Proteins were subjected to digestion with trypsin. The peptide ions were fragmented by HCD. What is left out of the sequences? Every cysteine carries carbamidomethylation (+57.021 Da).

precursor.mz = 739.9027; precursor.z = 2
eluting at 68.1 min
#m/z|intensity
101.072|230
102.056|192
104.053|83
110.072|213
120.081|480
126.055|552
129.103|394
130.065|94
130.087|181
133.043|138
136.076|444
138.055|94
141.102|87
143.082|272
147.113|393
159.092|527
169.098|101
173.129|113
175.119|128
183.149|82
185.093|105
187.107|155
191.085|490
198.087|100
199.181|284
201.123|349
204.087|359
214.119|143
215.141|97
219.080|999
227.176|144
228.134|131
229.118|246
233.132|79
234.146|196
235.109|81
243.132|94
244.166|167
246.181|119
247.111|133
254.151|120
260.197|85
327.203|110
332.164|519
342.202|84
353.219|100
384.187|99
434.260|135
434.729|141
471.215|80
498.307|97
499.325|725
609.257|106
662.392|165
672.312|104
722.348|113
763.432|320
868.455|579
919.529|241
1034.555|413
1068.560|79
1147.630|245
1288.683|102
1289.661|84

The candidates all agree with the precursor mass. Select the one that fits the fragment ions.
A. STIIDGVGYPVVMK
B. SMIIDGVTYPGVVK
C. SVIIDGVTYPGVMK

B, namely SMIIDGVTYPGVVK. Matched b and y ions per candidate: 1 for A, 10 for B and 2 for C.

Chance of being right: 0.99
Assigned peaks: {"b2": 219.080, "y5": 499.325, "b3": 332.164, "a2": 191.085, "immonium Y": 136.076, "y10": 1034.555, "y1-H2O": 129.103, "y1": 147.113, "y7": 763.432, "y11": 1147.630, "y9": 919.529, "y1-NH3": 130.087, "y6": 662.392, "internal PGV": 254.151, "y2": 246.181, "internal PGVV": 353.219, "internal IID": 342.202, "immonium M": 104.053}